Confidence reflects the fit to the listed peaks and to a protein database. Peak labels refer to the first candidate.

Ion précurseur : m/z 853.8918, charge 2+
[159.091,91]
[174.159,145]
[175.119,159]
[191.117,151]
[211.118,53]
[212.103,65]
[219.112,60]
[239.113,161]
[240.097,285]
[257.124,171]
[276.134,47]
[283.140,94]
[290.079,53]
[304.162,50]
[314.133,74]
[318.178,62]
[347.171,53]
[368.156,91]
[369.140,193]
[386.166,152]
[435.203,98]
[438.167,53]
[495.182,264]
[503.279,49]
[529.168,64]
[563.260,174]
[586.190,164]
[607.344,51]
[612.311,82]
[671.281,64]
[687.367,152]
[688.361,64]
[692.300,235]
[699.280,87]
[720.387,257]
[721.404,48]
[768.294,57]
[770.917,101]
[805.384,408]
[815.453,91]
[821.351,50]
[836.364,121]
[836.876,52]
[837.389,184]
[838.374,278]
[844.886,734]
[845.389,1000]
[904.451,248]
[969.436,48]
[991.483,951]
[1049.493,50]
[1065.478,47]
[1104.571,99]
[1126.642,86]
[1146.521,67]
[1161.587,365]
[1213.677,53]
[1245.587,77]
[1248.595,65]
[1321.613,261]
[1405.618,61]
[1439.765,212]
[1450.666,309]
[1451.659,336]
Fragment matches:
ion	m/z
y1	175.119
y2	304.162
y3	435.203
y4	563.260
y5	692.300
y6	805.384
y7	904.451
y8	991.483
y9	1104.571
y10	1161.587
y11	1321.613
y12	1450.666
b2	257.124
b3	386.166
b2-H2O	239.113
b2-NH3	240.097
b3-H2O	368.156
b3-NH3	369.140
b4-NH3	529.168
b5-NH3	586.190
b6-NH3	699.280
precursor-H2O++	844.886
precursor-NH3++	845.389
int(EC(cam))	290.079
y12 M+1	1451.659
Peptide: QQEC(cam)GISVLEQMER, probability 99%
Modified residues: carbamidomethylation on C4; Formula: C68H115N21O26S2; Monoisotopic mass: 1705.7764 Da; Error: -4.3 ppm; Explained intensity: 65%; Backbone bonds with an ion: 12 of 13; Species: Cricetulus griseus; Observed mass: 1705.769 Da; Order taken from the database: none
Likely also present: AFQFVETHGEVC(cam)PANWTPESPTIKPSPTASK [z=4] - b2 219.112, b3 347.171, y5 503.279, y7 687.367, y11 1126.642, b10 1146.521, y12 1213.677, b11 1245.587, b12 1405.618, y14 1439.765

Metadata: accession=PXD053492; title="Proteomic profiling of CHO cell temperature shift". Species sampled: Cricetulus griseus. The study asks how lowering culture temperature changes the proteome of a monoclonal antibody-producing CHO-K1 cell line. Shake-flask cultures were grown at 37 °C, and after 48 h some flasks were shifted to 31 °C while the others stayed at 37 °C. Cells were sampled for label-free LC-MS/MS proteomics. The enzyme used for digestion was trypsin. Run on Orbitrap Eclipse, fragmented with HCD.